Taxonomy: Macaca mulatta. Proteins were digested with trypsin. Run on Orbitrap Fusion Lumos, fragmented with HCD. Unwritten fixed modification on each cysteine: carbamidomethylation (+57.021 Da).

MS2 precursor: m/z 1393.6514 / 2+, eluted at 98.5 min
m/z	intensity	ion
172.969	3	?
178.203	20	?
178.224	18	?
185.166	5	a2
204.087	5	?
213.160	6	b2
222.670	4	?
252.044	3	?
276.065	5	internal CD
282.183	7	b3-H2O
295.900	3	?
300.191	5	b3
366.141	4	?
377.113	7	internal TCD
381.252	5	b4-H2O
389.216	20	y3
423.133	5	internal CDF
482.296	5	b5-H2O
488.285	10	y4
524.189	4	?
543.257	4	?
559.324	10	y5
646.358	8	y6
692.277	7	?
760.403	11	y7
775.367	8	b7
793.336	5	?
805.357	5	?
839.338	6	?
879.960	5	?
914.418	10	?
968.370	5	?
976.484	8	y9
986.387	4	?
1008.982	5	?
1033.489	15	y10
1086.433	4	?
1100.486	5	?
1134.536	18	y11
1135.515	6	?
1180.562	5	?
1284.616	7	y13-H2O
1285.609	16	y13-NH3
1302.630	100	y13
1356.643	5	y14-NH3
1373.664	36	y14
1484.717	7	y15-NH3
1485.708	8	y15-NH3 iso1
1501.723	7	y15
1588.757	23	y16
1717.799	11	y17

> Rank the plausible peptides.
LVSVTCDFFESQAPATGSENSAVNQK
Posterior probability: 99%
Competing matches: n/a